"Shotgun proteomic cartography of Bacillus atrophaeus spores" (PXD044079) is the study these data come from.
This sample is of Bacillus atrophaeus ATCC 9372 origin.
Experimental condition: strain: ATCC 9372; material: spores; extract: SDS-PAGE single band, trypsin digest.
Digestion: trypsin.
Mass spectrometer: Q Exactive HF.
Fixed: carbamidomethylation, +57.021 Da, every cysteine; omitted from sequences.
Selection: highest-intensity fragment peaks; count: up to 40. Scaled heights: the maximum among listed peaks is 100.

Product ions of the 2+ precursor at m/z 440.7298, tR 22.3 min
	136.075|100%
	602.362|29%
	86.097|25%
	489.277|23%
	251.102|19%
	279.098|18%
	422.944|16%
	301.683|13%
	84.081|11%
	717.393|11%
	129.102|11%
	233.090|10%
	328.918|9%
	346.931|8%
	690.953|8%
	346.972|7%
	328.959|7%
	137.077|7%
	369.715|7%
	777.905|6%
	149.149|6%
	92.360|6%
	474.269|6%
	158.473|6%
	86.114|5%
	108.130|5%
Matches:
1) YDLGREK - 98%
Modified residues: none | Matched intensity: 70% | Bonds covered: 3 of 6 | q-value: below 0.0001 | Source protein: Valine--tRNA ligase (valS, A0ABN3ZE92) | Residues: 109-115 | Organism: Bacillus atrophaeus | Measured neutral mass: 879.445 Da | Residues whose order the peaks leave open: G4-K7
Marked peaks:
84.081 → imm(K-NH3)
86.097 → imm(L/I)
129.102 → y1-H2O
136.075 → imm(Y)
137.077 → imm(Y) M+1
251.102 → a2
279.098 → b2
301.683 → y5 2+
489.277 → y4
602.362 → y5
717.393 → y6